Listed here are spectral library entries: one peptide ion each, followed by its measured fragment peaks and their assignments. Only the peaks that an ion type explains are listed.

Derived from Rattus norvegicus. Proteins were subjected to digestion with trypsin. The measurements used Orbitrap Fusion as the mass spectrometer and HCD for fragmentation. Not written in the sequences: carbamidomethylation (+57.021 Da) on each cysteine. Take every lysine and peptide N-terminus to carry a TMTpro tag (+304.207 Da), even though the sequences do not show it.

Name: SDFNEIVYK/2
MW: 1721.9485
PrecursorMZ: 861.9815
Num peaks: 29
120.081 163 imm. F
136.076 65 imm. Y
244.092 65 NE internal
305.214 437 intact tag
364.252 55 a1
391.160 41 FNE internal
392.246 220 b1
451.320 726 y1
506.188 48 DFNE internal
507.273 787 b2
614.383 677 y2
626.347 67 a3
654.342 161 b3
713.452 408 y3
740.389 67 a4
768.385 362 b4
826.535 135 y4
869.432 200 a5
879.414 38 b5-18
897.427 999 b5
982.517 125 a6
992.497 38 b6-18
993.487 48 b6-17
1010.511 599 b6
1069.616 41 y6
1081.579 39 a7
1092.549 37 b7-17
1109.579 326 b7
1272.644 64 b8
Conf.: 0.99

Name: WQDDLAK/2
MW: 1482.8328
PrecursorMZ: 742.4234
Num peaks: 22
159.091 77 imm. W
305.214 640 intact tag
451.319 955 y1
463.298 535 a1
491.293 604 b1
522.357 501 y2
591.357 64 a2
619.352 228 b2
635.441 525 y3
717.354 33 b3-17
734.379 471 b3
750.468 303 y4
821.409 37 a4
849.406 999 b4
865.495 130 y5
934.493 63 a5
962.490 345 b5
975.540 45 y6-18
976.526 106 y6-17
993.553 114 y6
1005.529 36 a6
1033.527 267 b6
Conf.: 0.99

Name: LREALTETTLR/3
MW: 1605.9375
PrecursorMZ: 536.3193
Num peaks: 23
157.108 87 y1-18
158.092 328 y1-17
175.119 999 y1
271.176 171 y2-17
287.703 111 b2^2
288.203 113 y2
305.214 592 intact tag
389.250 98 y3
390.303 197 a1
418.298 375 b1
490.298 378 y4
557.372 120 b2-17
559.331 154 b7^2
600.848 107 b8-18^2
609.854 107 b8^2
619.340 108 y5
651.372 99 b9-18^2
686.416 259 b3-17
720.388 400 y6
757.452 145 b4-17
833.472 183 y7
904.510 197 y8
1033.551 158 y9
Conf.: 0.99

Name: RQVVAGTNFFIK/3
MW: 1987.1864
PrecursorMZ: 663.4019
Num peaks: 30
120.081 493 imm. F
305.214 164 intact tag
344.724 42 b3^2
409.187 38 NFF internal
451.320 999 y1
458.288 47 b6^2
461.318 43 b1
508.812 87 b7^2
556.828 43 b8-18^2
564.404 429 y2
565.834 494 b8^2
572.347 81 b2-17
639.368 172 b9^2
660.448 38 a3
671.416 135 b3-17
688.442 41 b3
711.472 202 y3
712.902 57 b10^2
759.517 43 a4
770.485 106 b4-17
787.510 45 b4
841.521 44 b5-17
858.544 89 b5
988.622 54 a7
1016.618 44 b7
1102.665 48 a8
1130.661 175 b8
1249.733 90 a9
1277.727 41 b9
1509.885 70 y11-18
Conf.: 0.99